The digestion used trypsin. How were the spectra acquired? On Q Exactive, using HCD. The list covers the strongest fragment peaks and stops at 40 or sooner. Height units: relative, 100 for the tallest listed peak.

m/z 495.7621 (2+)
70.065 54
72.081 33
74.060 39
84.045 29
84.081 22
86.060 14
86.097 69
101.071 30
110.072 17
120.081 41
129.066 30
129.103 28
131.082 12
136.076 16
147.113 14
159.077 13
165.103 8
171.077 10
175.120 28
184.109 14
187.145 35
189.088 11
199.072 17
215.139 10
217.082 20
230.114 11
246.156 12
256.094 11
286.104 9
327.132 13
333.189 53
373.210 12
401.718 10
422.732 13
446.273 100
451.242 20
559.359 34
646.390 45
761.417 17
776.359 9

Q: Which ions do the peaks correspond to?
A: 175.120 is y1 +R, 246.156 is y2 +A, 333.189 is y3 +S, 446.273 is y4 +I, 559.359 is y5 +I, 646.390 is y6 +S, 761.417 is y7 +D, 129.066 is b2 +AG, 230.114 is b3 +T, 422.732 is y8-H2O++, 451.242 is y9-H2O++, 327.132 is b4-H2O, 101.071 is a2, 131.082 is internal-GT-CO, 159.077 is internal-GT, 189.088 is internal-TD-CO, 199.072 is internal-TD-H2O, 217.082 is internal-TD, 74.060 is Imm-T, 86.097 is Imm-L/I

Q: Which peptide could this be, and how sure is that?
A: AGTDSIISAR [99%]